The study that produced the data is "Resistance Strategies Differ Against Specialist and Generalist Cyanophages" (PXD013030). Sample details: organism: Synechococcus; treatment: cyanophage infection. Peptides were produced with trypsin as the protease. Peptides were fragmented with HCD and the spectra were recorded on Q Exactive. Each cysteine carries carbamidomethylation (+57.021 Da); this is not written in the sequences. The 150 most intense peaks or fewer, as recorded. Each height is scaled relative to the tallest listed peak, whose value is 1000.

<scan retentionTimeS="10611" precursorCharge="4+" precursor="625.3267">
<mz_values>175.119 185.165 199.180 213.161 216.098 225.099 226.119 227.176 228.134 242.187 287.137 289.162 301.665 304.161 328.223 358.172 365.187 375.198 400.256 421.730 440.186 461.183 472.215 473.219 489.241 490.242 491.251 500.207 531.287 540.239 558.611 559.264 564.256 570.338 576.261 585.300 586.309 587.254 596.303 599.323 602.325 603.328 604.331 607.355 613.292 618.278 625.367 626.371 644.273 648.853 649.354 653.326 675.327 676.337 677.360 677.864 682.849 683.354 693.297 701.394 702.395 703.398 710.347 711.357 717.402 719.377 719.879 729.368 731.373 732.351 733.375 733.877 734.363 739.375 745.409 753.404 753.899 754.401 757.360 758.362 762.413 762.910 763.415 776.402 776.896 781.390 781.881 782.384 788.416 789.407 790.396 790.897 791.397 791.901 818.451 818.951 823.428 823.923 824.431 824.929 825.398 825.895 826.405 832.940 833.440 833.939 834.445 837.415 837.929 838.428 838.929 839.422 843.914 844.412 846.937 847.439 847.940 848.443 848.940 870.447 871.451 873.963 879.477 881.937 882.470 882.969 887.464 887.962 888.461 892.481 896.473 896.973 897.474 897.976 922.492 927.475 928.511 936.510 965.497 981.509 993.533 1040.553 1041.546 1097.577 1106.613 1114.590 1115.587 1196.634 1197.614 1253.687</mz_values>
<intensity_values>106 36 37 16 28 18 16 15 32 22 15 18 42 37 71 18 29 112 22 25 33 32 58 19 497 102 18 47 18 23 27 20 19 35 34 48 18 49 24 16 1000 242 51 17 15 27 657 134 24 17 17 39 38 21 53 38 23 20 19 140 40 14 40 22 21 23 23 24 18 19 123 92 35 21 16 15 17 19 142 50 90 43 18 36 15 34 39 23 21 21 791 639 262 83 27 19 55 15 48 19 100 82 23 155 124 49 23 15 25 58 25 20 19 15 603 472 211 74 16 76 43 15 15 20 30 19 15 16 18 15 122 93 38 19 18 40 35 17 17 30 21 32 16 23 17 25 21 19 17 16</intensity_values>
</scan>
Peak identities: none
Interpretation: no confident match